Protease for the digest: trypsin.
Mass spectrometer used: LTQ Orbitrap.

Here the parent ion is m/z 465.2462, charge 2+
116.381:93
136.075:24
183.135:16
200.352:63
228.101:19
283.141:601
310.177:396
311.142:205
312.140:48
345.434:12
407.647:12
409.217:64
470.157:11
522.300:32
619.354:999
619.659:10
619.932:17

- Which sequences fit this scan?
  YFPLSFR - 0.90

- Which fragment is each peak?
  136.075 imm(Y) | 283.141 a2 | 310.177 y5^2 | 311.142 b2 | 409.217 y3 | 522.300 y4 | 619.354 y5

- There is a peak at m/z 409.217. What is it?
  m/z 409.217 = y3; the last 3 residues (SFR), charge 1+.

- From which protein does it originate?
  Low molecular mass lipoprotein PBMHP-12 (P09335), residues 99 to 105 (shared; other genes: 1).

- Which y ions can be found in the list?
  y3, y4 and y5.

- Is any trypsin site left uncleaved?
  None present.